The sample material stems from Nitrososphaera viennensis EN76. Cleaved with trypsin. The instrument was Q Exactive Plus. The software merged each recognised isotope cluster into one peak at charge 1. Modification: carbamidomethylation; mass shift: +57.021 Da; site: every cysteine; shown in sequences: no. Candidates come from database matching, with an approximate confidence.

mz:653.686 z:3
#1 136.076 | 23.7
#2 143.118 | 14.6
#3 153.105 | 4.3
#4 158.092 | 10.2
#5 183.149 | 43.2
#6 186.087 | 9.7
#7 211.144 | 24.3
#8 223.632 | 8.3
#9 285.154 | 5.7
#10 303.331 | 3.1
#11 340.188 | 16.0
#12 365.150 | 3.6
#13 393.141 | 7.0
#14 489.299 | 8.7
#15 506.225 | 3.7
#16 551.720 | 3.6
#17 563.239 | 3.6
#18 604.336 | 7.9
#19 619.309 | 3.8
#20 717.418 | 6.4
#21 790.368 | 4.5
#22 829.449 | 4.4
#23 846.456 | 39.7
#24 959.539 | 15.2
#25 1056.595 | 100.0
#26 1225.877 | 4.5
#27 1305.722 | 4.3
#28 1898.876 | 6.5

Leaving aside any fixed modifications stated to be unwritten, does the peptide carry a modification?
None to report.

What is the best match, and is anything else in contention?
* NAVDGGYLLPIEIDAATVK (prob. 99%)

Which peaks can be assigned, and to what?
136.076 (immonium Y), 158.092 (a2), 183.149 (internal LP-CO), 186.087 (b2), 211.144 (internal LP), 285.154 (b3), 340.188 (internal PIE), 393.141 (internal DGGY), 489.299 (y5), 604.336 (y6), 717.418 (y7), 790.368 (b8), 829.449 (y16-NH3(2+)), 846.456 (y8), 959.539 (y9), 1056.595 (y10)

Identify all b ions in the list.
b2, b3 and b8.

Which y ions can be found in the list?
y5, y6, y7, y8, y9 and y10.

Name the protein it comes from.
3-isopropylmalate dehydratase small subunit (leuD2, A0A060HL52), residues 98 to 116.

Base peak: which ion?
That's y10 at m/z 1056.595, in other words the last 10 residues (PIEIDAATVK), charge 1+.